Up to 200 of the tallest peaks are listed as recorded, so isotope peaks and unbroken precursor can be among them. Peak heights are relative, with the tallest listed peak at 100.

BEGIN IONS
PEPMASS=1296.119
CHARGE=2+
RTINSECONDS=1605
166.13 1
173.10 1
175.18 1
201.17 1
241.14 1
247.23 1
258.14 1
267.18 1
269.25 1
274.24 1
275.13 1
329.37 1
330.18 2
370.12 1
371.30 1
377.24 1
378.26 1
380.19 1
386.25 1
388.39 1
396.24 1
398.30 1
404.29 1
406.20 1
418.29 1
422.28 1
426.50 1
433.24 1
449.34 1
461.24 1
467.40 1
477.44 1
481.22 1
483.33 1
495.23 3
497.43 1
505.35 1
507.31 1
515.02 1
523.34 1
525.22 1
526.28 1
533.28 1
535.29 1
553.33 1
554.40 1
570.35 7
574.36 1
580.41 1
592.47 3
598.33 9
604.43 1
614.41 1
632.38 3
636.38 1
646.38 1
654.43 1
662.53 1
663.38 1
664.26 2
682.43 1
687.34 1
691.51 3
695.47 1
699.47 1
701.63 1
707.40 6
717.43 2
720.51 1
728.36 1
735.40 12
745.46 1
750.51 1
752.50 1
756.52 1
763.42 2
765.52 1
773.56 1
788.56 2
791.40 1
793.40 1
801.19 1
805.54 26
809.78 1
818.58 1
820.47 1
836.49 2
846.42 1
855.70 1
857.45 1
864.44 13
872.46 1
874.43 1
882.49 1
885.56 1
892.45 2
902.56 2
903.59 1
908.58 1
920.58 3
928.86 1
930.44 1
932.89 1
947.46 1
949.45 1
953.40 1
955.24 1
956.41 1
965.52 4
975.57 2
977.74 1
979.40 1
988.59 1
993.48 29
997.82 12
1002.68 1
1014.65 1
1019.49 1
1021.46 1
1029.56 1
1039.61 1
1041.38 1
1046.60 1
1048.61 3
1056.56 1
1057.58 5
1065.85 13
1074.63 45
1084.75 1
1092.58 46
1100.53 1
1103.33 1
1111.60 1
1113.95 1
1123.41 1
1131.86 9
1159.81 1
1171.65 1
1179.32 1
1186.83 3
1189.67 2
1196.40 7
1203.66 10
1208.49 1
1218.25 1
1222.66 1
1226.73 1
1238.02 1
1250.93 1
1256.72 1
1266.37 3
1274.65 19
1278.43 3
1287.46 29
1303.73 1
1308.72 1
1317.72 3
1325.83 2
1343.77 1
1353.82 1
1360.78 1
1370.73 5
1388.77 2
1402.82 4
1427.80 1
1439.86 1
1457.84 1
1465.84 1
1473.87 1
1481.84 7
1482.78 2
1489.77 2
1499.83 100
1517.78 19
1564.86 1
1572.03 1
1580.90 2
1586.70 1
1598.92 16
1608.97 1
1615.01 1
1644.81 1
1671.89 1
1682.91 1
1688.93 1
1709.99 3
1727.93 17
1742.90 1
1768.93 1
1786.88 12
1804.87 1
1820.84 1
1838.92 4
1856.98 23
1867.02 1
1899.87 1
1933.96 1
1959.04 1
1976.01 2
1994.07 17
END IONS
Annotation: 570.35 a5, 592.47 y5, 598.33 b5, 691.51 y6, 707.40 a6, 717.43 b6-18, 735.40 b6, 805.54 y7, 836.49 a7, 864.44 b7, 920.58 y8, 965.52 a8, 993.48 b8, 997.82 y18^2, 1057.58 y10-17, 1065.85 y19^2, 1074.63 y10, 1092.58 b9, 1131.86 y20^2, 1189.67 b10, 1196.40 y21^2, 1203.66 y11, 1274.65 y12, 1287.46 p-18^2, 1317.72 b11, 1370.73 b12-18, 1388.77 b12, 1402.82 y13, 1481.84 y14-18, 1499.83 y14, 1517.78 b13, 1598.92 y15, 1709.99 y16-18, 1727.93 y16, 1786.88 b16, 1838.92 y17-18, 1856.98 y17, 1994.07 y18
Proposed sequence: TVEMHHEEVPKAEPGDNVGFNVR
Reliability: 0.99
Chemical formula: C111H171N33O37S | Theoretical neutral mass: 2590.2234 Da | Matched intensity: 83% | Bonds covered: 16 of 22 | Residues the ladder does not order: T1-V2, P14-G15, G19-R23

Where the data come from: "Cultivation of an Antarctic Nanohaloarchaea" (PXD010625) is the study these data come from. Experimental condition: run type: fraction series; organism: Candidatus Nanohaloarchaeum antarcticus with Halorubrum lacusprofundi (enrichment co-culture); material: cells (whole cell protein extract); extract: SDS-PAGE gel slice, in-gel trypsin digest; fraction: gel slice 52-95 kDa. Digested with trypsin. Analysis was carried out on Orbitrap Fusion Lumos. The fragment scans are low resolution (about ±0.5 m/z).